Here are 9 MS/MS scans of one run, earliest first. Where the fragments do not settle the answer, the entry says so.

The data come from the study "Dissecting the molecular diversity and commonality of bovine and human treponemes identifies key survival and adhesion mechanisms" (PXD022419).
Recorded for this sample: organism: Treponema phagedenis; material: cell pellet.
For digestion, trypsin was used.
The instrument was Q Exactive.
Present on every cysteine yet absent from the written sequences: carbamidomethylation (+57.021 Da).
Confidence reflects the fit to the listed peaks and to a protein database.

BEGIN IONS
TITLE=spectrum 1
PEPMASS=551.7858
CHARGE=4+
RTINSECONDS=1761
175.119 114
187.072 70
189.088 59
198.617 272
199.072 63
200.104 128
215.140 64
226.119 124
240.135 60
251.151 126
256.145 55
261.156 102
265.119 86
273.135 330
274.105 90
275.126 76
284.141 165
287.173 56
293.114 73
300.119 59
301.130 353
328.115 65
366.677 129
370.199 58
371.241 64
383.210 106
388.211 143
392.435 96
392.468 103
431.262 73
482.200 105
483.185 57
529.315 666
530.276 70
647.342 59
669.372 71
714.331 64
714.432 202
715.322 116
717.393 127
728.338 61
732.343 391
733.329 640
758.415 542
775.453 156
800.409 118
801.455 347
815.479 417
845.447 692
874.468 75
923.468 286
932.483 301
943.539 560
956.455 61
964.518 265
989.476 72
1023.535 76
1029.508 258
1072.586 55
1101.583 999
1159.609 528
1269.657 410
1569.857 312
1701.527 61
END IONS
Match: IHHTNEIAQSEGATGKPWVK as its M+1 isotope 80%
Fragment ions: 251.15 (b2) | 274.11 (internal SEG) | 287.17 (internal TGK) | 366.68 (b6 2+) | 370.20 (b3-H2O) | 383.21 (internal PWV) | 388.21 (b3) | 482.20 (internal HTNE) | 529.32 (y4) | 714.33 (b6-H2O) | 714.43 (y6) | 715.32 (b6-NH3) | 732.34 (b6) | 815.48 (y7) | 943.54 (y9) | 1072.59 (y10) | 1159.61 (y11) | 1269.66 (y12-H2O)

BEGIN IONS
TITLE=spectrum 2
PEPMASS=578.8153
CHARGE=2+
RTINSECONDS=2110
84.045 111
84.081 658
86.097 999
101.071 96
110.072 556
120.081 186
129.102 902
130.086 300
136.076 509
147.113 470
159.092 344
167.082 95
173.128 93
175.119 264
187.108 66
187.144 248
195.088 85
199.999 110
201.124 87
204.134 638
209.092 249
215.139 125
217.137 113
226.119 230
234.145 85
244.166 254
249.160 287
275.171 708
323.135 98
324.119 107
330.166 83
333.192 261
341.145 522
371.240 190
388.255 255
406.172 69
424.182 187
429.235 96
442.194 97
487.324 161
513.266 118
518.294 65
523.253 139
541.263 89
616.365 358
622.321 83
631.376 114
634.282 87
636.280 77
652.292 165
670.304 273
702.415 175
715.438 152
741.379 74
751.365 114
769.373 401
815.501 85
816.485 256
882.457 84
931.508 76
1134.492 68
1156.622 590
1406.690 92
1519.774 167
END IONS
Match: KN[-17.0265]DTVEVIAGK 75%
Fragment ions: 84.05 (E-H2O immonium) | 84.08 (K-NH3 immonium) | 86.10 (L/I immonium) | 129.10 (y1-H2O) | 130.09 (y1-NH3) | 147.11 (y1) | 173.13 (internal TV-CO) | 187.11 (y2-NH3) | 201.12 (internal TV) | 204.13 (y2) | 209.09 (b2-NH3) | 226.12 (b2) | 244.17 (y5 2+) | 275.17 (y3) | 323.14 (b3-H2O) | 324.12 (b3-NH3) | 330.17 (internal TVE) | 341.15 (b3) | 388.26 (y4) | 424.18 (b4-H2O) | 429.24 (internal TVEV) | 442.19 (b4) | 487.32 (y5) | 513.27 (a5) | 523.25 (b5-H2O) | 541.26 (b5) | 616.37 (y6) | 652.29 (b6-H2O) | 670.30 (b6) | 715.44 (y7) | 741.38 (a7) | 751.37 (b7-H2O) | 769.37 (b7) | 816.49 (y8) | 882.46 (b8) | 931.51 (y9) | 1156.62 (parent)

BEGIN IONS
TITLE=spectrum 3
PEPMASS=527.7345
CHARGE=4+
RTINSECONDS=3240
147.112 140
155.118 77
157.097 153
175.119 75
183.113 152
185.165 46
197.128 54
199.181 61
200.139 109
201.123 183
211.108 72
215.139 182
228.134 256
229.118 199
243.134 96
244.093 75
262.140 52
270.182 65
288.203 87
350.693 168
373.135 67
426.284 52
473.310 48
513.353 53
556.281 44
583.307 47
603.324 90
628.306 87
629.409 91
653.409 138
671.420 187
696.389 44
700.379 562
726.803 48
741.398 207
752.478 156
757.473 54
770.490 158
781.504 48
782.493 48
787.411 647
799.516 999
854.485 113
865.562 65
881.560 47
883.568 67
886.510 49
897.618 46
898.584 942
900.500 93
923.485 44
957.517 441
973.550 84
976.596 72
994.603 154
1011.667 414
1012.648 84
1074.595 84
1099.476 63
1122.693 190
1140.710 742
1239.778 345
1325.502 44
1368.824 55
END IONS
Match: VQEALDAGAAYAGADEYIDK + a calcium ion in place of two protons (+37.947 Da) (site open) 30%
Fragment ions: 147.11 (y1) | 200.14 (a2) | 211.11 (b2-NH3) | 228.13 (b2) | 262.14 (y2) | 726.80 (y14 2+)

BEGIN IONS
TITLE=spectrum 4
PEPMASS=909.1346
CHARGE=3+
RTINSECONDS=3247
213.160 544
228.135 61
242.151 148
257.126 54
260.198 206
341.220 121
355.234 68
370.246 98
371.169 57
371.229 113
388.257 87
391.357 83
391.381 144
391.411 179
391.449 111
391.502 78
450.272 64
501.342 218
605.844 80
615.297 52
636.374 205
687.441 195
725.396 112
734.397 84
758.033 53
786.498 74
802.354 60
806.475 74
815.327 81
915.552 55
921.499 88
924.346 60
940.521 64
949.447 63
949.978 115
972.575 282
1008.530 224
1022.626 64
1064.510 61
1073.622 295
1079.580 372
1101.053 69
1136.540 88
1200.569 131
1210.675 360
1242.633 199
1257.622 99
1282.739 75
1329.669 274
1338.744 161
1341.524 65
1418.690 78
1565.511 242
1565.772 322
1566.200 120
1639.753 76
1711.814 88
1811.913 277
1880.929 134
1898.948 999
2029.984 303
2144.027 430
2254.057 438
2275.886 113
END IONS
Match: VLLGAQNMSTDEQGAHTGEVSVLQLK 99%
Fragment ions: 213.16 (b2) | 242.15 (internal LQ) | 257.13 (internal GAQ) | 260.20 (y2) | 341.22 (internal VLQ) | 355.23 (internal LQL) | 370.25 (y3-H2O) | 371.17 (internal GAQN) | 371.23 (y3-NH3) | 388.26 (y3) | 501.34 (y4) | 605.84 (y11 2+) | 687.44 (y6) | 725.40 (y14-NH3 2+) | 915.55 (y8) | 949.98 (y18 2+) | 972.58 (y9) | 1073.62 (y10) | 1136.54 (y21 2+) | 1200.57 (y23 2+) | 1210.68 (y11) | 1338.74 (y13) | 1811.91 (y17) | 1880.93 (y18-H2O) | 1898.95 (y18) | 2029.98 (y19) | 2144.03 (y20)

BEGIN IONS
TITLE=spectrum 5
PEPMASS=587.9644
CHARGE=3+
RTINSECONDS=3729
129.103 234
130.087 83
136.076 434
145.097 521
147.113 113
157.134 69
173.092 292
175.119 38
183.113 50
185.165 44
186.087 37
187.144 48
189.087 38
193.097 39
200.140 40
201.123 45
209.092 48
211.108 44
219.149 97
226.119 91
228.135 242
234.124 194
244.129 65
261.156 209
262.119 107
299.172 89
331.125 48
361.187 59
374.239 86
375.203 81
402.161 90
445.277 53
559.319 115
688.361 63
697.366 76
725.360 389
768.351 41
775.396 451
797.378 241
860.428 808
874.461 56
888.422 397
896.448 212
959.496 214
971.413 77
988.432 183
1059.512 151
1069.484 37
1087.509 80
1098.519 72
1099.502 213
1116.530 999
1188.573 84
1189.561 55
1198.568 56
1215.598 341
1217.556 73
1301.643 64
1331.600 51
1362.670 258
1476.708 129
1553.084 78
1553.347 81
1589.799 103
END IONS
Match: not identified

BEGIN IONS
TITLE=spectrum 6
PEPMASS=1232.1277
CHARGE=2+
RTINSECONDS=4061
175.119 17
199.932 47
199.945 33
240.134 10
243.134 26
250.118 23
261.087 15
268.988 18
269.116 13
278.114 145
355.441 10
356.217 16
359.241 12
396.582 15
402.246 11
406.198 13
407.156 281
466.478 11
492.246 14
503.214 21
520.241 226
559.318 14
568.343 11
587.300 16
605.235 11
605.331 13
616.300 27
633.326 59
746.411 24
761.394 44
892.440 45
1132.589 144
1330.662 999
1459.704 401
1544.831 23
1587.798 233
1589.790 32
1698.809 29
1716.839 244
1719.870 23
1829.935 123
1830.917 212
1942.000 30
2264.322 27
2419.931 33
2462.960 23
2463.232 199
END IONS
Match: NYELILEKEPQNVMAMAELAR as its M+1 isotope 99%
Fragment ions: 175.12 (y1) | 243.13 (internal EL) | 250.12 (a2) | 261.09 (b2-NH3) | 278.11 (b2) | 356.22 (internal ELI) | 359.24 (y3) | 406.20 (internal YEL) | 407.16 (b3) | 492.25 (a4) | 503.21 (b4-NH3) | 520.24 (b4) | 559.32 (y5) | 605.33 (a5) | 616.30 (b5-NH3) | 633.33 (b5) | 746.41 (b6) | 761.39 (y7) | 892.44 (y8) | 1132.59 (b9) | 1330.66 (y12) | 1459.70 (y13) | 1587.80 (y14) | 1716.84 (y15) | 1829.94 (y16)

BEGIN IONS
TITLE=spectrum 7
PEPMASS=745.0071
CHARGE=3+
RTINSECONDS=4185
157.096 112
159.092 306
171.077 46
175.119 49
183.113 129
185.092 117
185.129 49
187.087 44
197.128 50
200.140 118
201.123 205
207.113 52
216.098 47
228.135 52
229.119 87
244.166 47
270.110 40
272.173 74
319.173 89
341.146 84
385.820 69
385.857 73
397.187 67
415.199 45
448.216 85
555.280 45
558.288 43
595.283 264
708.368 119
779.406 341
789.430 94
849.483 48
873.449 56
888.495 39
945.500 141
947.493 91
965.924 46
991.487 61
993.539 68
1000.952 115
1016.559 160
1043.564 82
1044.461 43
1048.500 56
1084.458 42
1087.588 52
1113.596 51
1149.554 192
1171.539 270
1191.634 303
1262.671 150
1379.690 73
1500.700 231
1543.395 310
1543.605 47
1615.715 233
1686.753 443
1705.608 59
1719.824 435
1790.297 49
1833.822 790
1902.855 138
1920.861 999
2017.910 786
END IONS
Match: GASPSFADLTDTGPDALFESGR and a sodium ion in place of a proton (+21.982 Da), position not fixed by the fragments 90%
Fragment ions: 157.10 (internal SP-CO) | 175.12 (y1) | 185.09 (internal SP) | 185.13 (internal AL) | 201.12 (internal DL-CO) | 216.10 (b3) | 229.12 (internal DL) | 270.11 (internal GPD) | 319.17 (y3) | 341.15 (internal GPDA) | 448.22 (y4) | 595.28 (y5) | 708.37 (y6) | 779.41 (y7) | 991.49 (y9) | 1000.95 (y19-NH3 2+) | 1044.46 (y20-NH3 2+) | 1048.50 (y10) | 1084.46 (b11) | 1149.55 (y11) | 1500.70 (y14) | 1615.72 (y15) | 1686.75 (y16) | 1833.82 (y17) | 1902.86 (y18-H2O) | 1920.86 (y18) | 2017.91 (y19)

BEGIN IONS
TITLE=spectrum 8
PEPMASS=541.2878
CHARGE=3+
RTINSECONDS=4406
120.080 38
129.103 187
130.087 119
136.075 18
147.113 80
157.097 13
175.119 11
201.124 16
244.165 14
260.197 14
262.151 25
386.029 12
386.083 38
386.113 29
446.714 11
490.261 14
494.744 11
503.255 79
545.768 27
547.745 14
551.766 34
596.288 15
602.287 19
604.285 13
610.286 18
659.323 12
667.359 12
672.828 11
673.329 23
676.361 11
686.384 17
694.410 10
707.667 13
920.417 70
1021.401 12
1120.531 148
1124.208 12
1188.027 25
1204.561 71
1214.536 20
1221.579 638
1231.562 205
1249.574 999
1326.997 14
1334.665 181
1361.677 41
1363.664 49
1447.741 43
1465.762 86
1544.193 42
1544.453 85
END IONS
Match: GVNLLEQQISEIIK and a calcium ion in place of two protons (+37.947 Da), position not fixed by the fragments 90%
Fragment ions: 129.10 (a2) | 130.09 (y1-NH3) | 147.11 (y1) | 157.10 (b2) | 201.12 (internal IS) | 260.20 (y2) | 667.36 (y11-H2O 2+) | 676.36 (y11 2+) | 920.42 (b8) | 1120.53 (b10) | 1221.58 (a11) | 1231.56 (b11-H2O) | 1249.57 (b11) | 1447.74 (y12-H2O) | 1465.76 (y12)

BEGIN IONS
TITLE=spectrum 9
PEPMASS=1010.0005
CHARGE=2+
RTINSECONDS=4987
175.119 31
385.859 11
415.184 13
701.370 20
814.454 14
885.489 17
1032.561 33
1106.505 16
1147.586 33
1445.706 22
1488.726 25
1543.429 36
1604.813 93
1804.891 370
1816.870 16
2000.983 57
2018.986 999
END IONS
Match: no confident match